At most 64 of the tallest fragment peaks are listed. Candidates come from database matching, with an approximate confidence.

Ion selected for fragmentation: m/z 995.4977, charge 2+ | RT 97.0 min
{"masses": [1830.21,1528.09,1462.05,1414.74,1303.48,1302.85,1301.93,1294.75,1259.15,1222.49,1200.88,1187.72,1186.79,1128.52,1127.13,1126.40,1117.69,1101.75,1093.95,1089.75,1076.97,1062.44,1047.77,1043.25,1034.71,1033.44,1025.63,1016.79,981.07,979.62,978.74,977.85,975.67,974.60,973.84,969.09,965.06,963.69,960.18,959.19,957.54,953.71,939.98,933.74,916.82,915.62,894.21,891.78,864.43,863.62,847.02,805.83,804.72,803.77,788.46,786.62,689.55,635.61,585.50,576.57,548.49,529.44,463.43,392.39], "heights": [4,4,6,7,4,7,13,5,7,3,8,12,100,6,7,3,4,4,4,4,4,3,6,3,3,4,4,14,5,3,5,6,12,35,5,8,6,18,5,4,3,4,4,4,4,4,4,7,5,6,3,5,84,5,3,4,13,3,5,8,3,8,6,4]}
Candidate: (tmtpro)-SALLDPDWVC(cam)PPC(cam)R 0.99
Formula: C81[13C]7H137N21[15N]2O25S2
Monoisotopic mass: 1988.9773 Da
Precursor mass error: +1.8 ppm
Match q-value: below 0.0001
From protein: Cell division cycle-associated 7-like protein (CDCA7L, Q96GN5)
Taxon: Homo sapiens
Observed mass: 1988.981 Da
Labelled peaks:
392.39: b1+
463.43: b2+
529.44: y4+
548.49: a3+
576.57: b3+
689.55: y5+
786.62: b5-H2O+
788.46: y6+
804.72: b5+
805.83: b5+ isotope
957.54: y7-NH3+
974.60: y7+
975.67: y7+ isotope
1016.79: b7+
1089.75: y8+
1186.79: y9+
1187.72: y9+ isotope
1301.93: b9+
1302.85: b9+ isotope
1414.74: y11+
1462.05: b10+

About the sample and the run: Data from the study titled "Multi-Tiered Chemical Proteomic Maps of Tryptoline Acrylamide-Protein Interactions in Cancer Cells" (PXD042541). Sample source (organism): Homo sapiens. The study maps protein targets of stereochemically defined, alkyne-tagged tryptoline acrylamide electrophiles (stereoprobes) in human cancer cells. It combines protein-directed and cysteine-directed activity-based protein profiling of compound-treated cells. Each run appears to combine several compound treatments in one multiplexed sample. Human cancer cells treated with alkynylated stereoprobes; labelled proteins enriched and analysed by multiplexed chemoproteomic LC-MS/MS on Orbitrap Fusion/Eclipse. Conditions of this sample: strain: Ramos; material: cells. The proteins underwent trypsin digestion. The data were collected using CID fragmentation. Expect fragment mass errors of up to 0.5 m/z.